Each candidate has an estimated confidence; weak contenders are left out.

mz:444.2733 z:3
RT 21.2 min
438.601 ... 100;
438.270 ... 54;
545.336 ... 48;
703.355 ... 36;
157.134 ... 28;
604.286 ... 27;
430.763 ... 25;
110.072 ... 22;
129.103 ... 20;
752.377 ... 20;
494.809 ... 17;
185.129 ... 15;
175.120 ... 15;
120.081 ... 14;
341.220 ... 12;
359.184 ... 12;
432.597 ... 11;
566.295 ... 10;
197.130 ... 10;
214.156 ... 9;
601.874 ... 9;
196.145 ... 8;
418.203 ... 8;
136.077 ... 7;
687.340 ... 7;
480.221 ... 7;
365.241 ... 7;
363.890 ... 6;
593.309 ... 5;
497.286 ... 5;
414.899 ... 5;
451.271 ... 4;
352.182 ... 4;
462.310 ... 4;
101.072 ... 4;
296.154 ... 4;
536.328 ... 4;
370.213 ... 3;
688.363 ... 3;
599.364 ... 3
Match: QLTKMLATLRR, 0.99
Modified residues: none
Elemental formula: C57H107N19O15S
Calculated monoisotopic mass: 1329.7915 Da
Matched intensity: 56%
Bonds covered: 6 of 10
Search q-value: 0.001
From protein: Rubrerythrin (C3Y92_00590, A0A4P6HGD8)
Precursor neutral mass: 1329.798 Da
Annotation: 101.07 = a1, 157.13 = int(LA-CO), 175.12 = y1, 185.13 = int(LA), 214.16 = a2, 363.89 = y9 3+, 365.24 = y6 2+, 430.76 = y7 2+, 438.27 = prec-H2O 3+, 438.60 = prec-NH3 3+, 494.81 = y8 2+, 536.33 = y9-H2O 2+, 545.34 = y9 2+, 599.36 = y5-NH3, 601.87 = y10 2+

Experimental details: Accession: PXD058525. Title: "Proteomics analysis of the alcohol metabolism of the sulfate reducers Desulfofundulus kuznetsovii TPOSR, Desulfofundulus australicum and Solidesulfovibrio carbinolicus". Peptides were produced with trypsin as the protease. Spectra were recorded on Orbitrap Exploris 480 using HCD fragmentation.